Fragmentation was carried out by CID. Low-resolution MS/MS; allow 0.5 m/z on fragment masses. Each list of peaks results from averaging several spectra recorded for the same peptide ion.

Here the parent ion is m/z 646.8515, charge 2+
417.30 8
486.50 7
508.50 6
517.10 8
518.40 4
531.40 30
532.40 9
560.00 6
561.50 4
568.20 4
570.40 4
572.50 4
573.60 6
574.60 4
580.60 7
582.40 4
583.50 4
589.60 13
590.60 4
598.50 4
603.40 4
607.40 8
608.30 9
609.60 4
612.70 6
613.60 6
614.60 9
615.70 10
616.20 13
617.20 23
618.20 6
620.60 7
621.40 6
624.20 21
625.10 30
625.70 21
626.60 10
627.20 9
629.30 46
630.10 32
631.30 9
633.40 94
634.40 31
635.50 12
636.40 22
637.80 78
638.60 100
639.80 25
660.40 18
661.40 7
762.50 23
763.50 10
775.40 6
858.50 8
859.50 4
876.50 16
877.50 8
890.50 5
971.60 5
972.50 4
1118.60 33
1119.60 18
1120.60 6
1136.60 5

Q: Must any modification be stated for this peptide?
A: Negative.

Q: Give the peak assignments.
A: b5+ = 633.40 | precursor-H2O++ = 637.80 | b9+ = 1118.60 | b5+ M+1 = 634.40 | y4+ = 531.40 | b6+ = 762.50 | b9+ M+1 = 1119.60 | y5+ = 660.40 | y7+ = 876.50 | b6+ M+1 = 763.50 | y4+ M+1 = 532.40 | b3+ = 417.30 | y7-H2O+ = 858.50 | y7+ M+1 = 877.50 | y5+ M+1 = 661.40 | y6+ = 775.40 | b7+ = 890.50 | b8-H2O+ = 971.60 | b4+ = 518.40

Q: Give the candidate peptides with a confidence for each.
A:
* FLRTDEKVER (confidence 99%)